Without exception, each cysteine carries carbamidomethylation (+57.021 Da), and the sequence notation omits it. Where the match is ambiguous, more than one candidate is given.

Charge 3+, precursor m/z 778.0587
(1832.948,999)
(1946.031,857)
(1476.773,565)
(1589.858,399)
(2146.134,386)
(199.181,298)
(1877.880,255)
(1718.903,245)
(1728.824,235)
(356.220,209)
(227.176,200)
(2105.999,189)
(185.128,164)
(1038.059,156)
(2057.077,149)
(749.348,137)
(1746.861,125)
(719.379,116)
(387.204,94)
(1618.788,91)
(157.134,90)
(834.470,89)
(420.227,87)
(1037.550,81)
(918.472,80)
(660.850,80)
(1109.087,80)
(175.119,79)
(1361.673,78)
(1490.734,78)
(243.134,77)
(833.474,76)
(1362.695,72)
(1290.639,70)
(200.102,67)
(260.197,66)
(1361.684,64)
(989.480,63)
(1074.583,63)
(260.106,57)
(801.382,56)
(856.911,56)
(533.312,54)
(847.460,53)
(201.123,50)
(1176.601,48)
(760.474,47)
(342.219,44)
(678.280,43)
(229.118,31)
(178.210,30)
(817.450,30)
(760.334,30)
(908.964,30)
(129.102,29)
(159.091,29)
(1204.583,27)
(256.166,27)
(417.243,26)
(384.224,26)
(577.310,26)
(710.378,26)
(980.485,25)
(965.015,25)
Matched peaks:
| m/z | ion |
|---|---|
| 260.197 | y2 |
| 420.227 | y3 |
| 533.312 | y4 |
| 719.379 | y6 |
| 847.460 | y7 |
| 1176.601 | y10 |
| 1290.639 | y11 |
| 1361.684 | y12 |
| 1490.734 | y13 |
| 1618.788 | y14 |
| 1746.861 | y15 |
| 1877.880 | y16 |
| 2105.999 | y18 |
| 227.176 | b2 |
| 356.220 | b3 |
| 129.102 | y1-H2O |
| 801.382 | y14-NH3²⁺ |
| 1728.824 | y15-H2O |
| 980.485 | y17-NH3²⁺ |
| 199.181 | a2 |
| 387.204 | int(ICL) |
| 1362.695 | y12 M+1 |
Sequences that fit:
1. ILEVMQQEANNTNKGEICLK - 99%
Mods: only the fixed ones
Chemical formula: C97H166N28O34S2
Precursor mass error: -0.9 ppm
Matched intensity: 31%
Bonds covered: 14 of 19
Protein match: Insulin-like growth factor 2 mRNA-binding protein 1 isoform X1 (LOC113494044, A0A7E5VI30)
Stretches of unproven order: N11-N13, G15-E16, L19-K20

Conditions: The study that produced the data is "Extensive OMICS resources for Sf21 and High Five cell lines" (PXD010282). The study covers Spodoptera frugiperda and Trichoplusia ni. Sample conditions: strain: High Five; material: cells; extract: tryptic peptides, high pH reversed-phase prefractionated; method: MaxQuant Andromeda peak list, HCD FTMS. The sample was digested using trypsin. Fragments with a clear isotope pattern were recalculated as singly charged ions.